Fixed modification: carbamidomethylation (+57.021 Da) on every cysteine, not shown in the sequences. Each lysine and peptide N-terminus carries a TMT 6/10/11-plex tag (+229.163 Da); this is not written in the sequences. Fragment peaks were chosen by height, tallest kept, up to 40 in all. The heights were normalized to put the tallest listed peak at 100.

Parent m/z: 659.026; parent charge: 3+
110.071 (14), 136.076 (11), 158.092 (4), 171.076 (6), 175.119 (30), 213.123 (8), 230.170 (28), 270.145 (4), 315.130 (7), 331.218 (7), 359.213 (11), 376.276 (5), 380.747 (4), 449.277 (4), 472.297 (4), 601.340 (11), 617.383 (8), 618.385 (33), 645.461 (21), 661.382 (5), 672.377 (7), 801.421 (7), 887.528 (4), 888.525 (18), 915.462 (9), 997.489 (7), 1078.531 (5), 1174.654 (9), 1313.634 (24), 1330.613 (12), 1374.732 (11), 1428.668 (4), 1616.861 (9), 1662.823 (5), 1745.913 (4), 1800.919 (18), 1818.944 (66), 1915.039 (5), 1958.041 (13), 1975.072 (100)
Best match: ELEAENYHDIKR (firm, 99%)
Elemental formula: C81[13C]8H141N21[15N]2O27
Share of listed intensity explained: 58%
Protein: Spectrin beta chain, non-erythrocytic 1 (SPTBN1, Q01082)
Position in protein: 487-498
Precursor neutral mass: 1974.056 Da
Fragment matches:
| m/z | ion |
|---|---|
| 175.119 | y1 |
| 645.461 | y3 |
| 380.747 | y4^2 |
| 449.277 | y5^2 |
| 1174.654 | y7 |
| 1374.732 | y9 |
| 1616.861 | y11 |
| 359.213 | b1 |
| 472.297 | b2 |
| 601.340 | b3 |
| 672.377 | b4 |
| 801.421 | b5 |
| 915.462 | b6 |
| 1078.531 | b7 |
| 1330.613 | b9 |
| 158.092 | y1-NH3 |
| 331.218 | a1 |
| 1975.072 | prec |
| 315.130 | internal AEN |
| 110.071 | imm H |
| 136.076 | imm Y |
| 230.170 | whole tag |

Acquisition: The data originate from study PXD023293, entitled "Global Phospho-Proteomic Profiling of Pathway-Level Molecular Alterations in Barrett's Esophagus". This one is from Homo sapiens. The sample: material: esophageal biopsy; multiplexed: Barrett's esophagus, paired adjacent normal and non-Barrett's control biopsies. Digestion was done with trypsin. The mass spectrometer was Q Exactive HF-X. Fragment m/z values are singly charged equivalents where a charge could be assigned, and as recorded otherwise.